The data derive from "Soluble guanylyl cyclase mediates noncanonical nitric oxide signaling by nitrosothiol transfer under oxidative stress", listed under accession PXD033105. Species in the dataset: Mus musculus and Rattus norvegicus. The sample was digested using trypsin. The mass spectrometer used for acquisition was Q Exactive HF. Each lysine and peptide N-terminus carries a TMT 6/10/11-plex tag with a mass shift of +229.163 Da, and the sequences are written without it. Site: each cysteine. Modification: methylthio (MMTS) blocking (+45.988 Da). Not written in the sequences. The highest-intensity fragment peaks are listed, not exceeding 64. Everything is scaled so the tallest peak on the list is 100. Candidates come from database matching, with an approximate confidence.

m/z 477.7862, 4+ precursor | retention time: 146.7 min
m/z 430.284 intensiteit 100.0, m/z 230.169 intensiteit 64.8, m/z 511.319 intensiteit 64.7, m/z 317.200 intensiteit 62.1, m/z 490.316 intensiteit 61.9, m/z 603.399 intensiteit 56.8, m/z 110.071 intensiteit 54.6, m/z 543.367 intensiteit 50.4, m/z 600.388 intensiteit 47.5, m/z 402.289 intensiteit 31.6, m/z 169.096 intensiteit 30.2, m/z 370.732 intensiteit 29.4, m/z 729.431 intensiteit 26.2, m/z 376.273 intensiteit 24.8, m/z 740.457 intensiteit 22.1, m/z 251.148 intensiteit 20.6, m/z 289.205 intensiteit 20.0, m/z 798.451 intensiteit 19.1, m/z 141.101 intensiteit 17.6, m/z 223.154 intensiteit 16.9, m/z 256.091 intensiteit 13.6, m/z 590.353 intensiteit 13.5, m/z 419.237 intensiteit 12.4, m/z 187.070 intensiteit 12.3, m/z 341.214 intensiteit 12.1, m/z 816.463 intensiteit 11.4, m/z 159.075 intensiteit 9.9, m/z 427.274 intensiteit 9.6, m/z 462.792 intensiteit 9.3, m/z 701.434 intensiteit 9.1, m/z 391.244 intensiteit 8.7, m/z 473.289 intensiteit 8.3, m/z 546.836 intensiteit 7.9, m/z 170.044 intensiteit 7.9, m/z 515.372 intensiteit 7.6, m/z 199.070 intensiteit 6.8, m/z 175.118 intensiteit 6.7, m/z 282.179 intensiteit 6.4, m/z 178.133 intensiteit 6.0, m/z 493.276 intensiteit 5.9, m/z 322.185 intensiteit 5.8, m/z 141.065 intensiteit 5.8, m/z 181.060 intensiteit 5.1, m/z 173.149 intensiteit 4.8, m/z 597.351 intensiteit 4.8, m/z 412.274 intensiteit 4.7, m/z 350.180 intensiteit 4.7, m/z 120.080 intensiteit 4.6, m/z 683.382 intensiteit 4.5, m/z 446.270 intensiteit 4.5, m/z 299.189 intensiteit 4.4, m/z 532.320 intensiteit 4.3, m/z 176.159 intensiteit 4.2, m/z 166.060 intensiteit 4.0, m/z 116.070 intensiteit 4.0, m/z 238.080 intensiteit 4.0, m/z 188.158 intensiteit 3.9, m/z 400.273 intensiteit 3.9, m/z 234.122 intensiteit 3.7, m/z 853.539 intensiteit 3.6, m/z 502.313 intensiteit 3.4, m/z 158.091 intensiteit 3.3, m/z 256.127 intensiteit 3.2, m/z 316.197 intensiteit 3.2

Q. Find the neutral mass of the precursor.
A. 1907.116 Da, i.e. (m/z − 1.00728) × 4.

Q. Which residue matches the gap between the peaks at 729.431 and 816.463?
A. Gap of 87.032 observed, consistent with residue mass 87.032 for serine (S).

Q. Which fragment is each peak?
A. 376.273 y(1) | 490.316 y(2) | 603.399 y(3) | 740.457 y(4) | 370.732 y(4)(2+) | 853.539 y(5) | 427.274 y(5)(2+) | 462.792 y(6)(2+) | 511.319 y(7)(2+) | 341.214 y(7)(3+) | 546.836 y(8)(2+) | 590.353 y(9)(2+) | 683.382 y(11)(2+) | 317.200 b(1) | 430.284 b(2) | 543.367 b(3) | 600.388 b(4) | 729.431 b(5) | 816.463 b(6) | 412.274 b(2)-18 | 798.451 b(6)-18 | 289.205 a(1) | 402.289 a(2) | 515.372 a(3) | 701.434 a(5) | 141.065 internal SA-18 | 141.101 internal AP-28 | 159.075 internal SA | 169.096 internal AP | 187.070 internal GE | 223.154 internal LH-28 | 251.148 internal LH | 256.127 internal SAP | 282.179 internal PAL | 322.185 internal ALH | 419.237 internal PALH | 532.320 internal PALHL | 110.071 imm(H) | 230.169 cleaved tag

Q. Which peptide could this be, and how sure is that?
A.
#1 SLLGESAPALHLNK (prob. 99%)

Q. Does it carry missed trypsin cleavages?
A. There are none.